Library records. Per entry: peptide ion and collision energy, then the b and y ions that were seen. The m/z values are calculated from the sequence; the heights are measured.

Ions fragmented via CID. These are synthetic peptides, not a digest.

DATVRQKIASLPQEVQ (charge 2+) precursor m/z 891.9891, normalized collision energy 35
288.119,1 = b3+|375.187,1 = y3+|387.187,1 = b4+|492.285,1 = b9++|503.246,1 = y4+|
543.289,6 = b5+|592.343,1 = b11++|600.299,49 = y5+|620.848,1 = y11++|640.870,2 = b12++|
671.347,6 = b6+|698.899,3 = y12++|704.899,6 = b13++|713.383,12 = y6+|748.433,2 = y13++|
769.420,18 = b14++|799.442,19 = b7+|800.415,10 = y7+|818.954,49 = b15++|834.476,42 = y15++|
871.452,8 = y8+|912.526,18 = b8+|983.563,22 = b9+|984.536,10 = y9+|1070.595,10 = b10+|
1112.631,4 = y10+|1183.679,100 = b11+|1240.690,1 = y11+|1280.732,3 = b12+|1396.791,1 = y12+|
1408.791,2 = b13+|1495.859,1 = y13+|1537.833,1 = b14+|1596.907,1 = y14+|1636.902,1 = b15+

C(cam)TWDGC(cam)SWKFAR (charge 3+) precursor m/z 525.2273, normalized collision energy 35
175.119,1 = y1+|197.116,1 = y3++|246.156,1 = y2+|261.163,1 = y4++|262.086,6 = b2+|
354.203,1 = y5++|393.224,2 = y3+|397.719,2 = y6++|448.165,3 = b3+|477.734,2 = y7++|
506.245,33 = y8++|521.319,1 = y4+|563.759,20 = y9++|620.213,1 = b5+|656.798,100 = y10++|
664.763,1 = b10++|700.282,1 = b11++|707.322,12 = y11++|707.399,12 = y5+|780.244,1 = b6+|
794.431,1 = y6+|867.276,1 = b7+|954.461,1 = y7+|1011.483,1 = y8+|1053.355,1 = b8+|
1126.510,1 = y9+

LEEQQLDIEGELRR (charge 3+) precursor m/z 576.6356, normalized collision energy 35
166.114,1 = y2++|175.119,1 = y1+|222.656,1 = y3++|243.134,9 = b2+|287.177,1 = y4++|
315.688,1 = y5++|331.220,1 = y2+|372.177,1 = b3+|380.209,1 = y6++|436.751,4 = y7++|
444.304,1 = y3+|494.265,6 = y8++|500.235,1 = b4+|550.807,8 = y9++|614.836,7 = y10++|
628.294,1 = b5+|630.368,1 = y5+|678.865,15 = y11++|741.378,1 = b6+|743.386,100 = y12++|
759.411,1 = y6+|777.394,1 = b13++|807.908,16 = y13++|856.405,1 = b7+|872.495,1 = y7+|
969.489,1 = b8+|1098.531,1 = b9+|1284.595,1 = b11+

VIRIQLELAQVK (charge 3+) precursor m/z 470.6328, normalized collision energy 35
147.113,2 = y1+|185.134,13 = b3++|213.160,7 = b2+|223.142,1 = y4++|246.181,4 = y2+|
279.684,8 = y5++|305.705,18 = b5++|344.205,2 = y6++|362.247,23 = b6++|369.261,7 = b3+|
374.240,8 = y3+|400.747,8 = y7++|426.769,38 = b7++|445.277,38 = y4+|464.777,5 = y8++|
482.345,6 = b4+|483.311,16 = b8++|518.829,7 = b9++|521.319,3 = y9++|558.361,66 = y5+|
582.859,16 = b10++|599.369,100 = y10++|610.404,23 = b5+|632.393,5 = b11++|655.911,27 = y11++|
687.404,29 = y6+|723.488,14 = b6+|800.488,14 = y7+|852.530,10 = b7+|928.546,1 = y8+|
965.614,1 = b8+|1036.651,1 = b9+|1164.710,1 = b10+

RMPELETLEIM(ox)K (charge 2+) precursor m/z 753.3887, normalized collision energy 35
288.149,5 = b2+|294.148,16 = y2+|385.202,1 = b3+|407.232,20 = y3+|429.213,2 = b7++|
440.228,1 = y7++|485.755,5 = b8++|514.244,17 = b4+|536.275,11 = y4+|550.276,21 = b9++|
561.292,2 = y9++|606.818,13 = b10++|609.818,3 = y10++|627.328,12 = b5+|649.359,4 = y5+|
675.338,3 = y11++|680.336,10 = b11++|756.371,10 = b6+|857.419,14 = b7+|879.449,5 = y7+|
970.503,30 = b8+|992.533,10 = y8+|1099.545,100 = b9+|1121.576,1 = y9+|1212.629,71 = b10+|
1218.629,7 = y10+|1349.669,4 = y11+|1359.665,23 = b11+

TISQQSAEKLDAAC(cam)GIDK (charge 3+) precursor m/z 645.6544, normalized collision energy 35
188.116,1 = y3++|215.139,4 = b2+|262.140,1 = y2+|296.642,1 = y5++|302.171,1 = b3+|
332.160,1 = y6++|367.679,1 = y7++|375.224,1 = y3+|425.192,1 = y8++|430.230,1 = b4+|
432.245,2 = y4+|481.734,1 = y9++|487.251,2 = b9++|543.793,2 = b10++|545.782,2 = y10++|
558.288,2 = b5+|592.276,4 = y5+|601.307,9 = b11++|610.303,1 = y11++|636.825,5 = b12++|
663.313,5 = y6+|672.344,2 = b13++|689.338,3 = y13++|716.357,1 = b7+|734.350,5 = y7+|
752.359,1 = b14++|753.367,4 = y14++|817.396,1 = y15++|837.412,2 = b16++|845.400,1 = b8+|
849.377,7 = y8+|860.912,100 = y16++|894.925,2 = b17++|917.454,1 = y17++|962.461,1 = y9+|
973.495,1 = b9+|1086.579,1 = b10+|1201.606,1 = b11+|1219.599,1 = y11+|1272.643,1 = b12+

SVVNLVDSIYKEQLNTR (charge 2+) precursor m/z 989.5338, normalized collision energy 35
276.167,1 = y2+|286.176,1 = b3+|390.210,6 = y3+|400.219,4 = b4+|503.294,8 = y4+|
513.303,12 = b5+|526.280,1 = y8++|609.840,1 = b11++|612.372,7 = b6+|626.338,5 = y10++|
631.352,32 = y5+|683.852,3 = y11++|727.398,7 = b7+|733.386,9 = y12++|738.391,1 = b13++|
760.395,48 = y6+|789.928,11 = y13++|794.933,3 = b14++|814.430,3 = b8+|846.949,31 = y14++|
851.954,1 = b15++|888.490,43 = y7+|896.484,36 = y15++|902.478,1 = b16++|927.515,4 = b9+|
946.018,2 = y16++|1051.553,93 = y8+|1090.578,3 = b10+|1164.637,20 = y9+|1218.673,2 = b11+|
1251.669,100 = y10+|1347.715,14 = b12+|1366.696,91 = y11+|1465.765,48 = y12+|1475.774,6 = b13+|
1578.849,6 = y13+|1588.858,5 = b14+|1692.891,6 = y14+|1702.901,2 = b15+|1791.960,1 = y15+|
1803.949,2 = b16+

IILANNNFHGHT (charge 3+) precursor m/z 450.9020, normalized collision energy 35
129.066,1 = y2++|226.106,1 = y4++|227.175,15 = b2+|257.124,1 = y2+|314.146,1 = y3+|
340.259,2 = b3+|356.662,1 = y6++|411.297,1 = b4+|413.683,2 = y7++|451.205,1 = y4+|
470.705,3 = y8++|506.223,11 = y9++|519.280,1 = b9++|525.340,1 = b5+|562.765,100 = y10++|
598.273,1 = y5+|616.320,1 = b11++|619.307,7 = y11++|639.382,1 = b6+|712.316,1 = y6+|
753.425,1 = b7+|826.359,1 = y7+|940.402,1 = y8+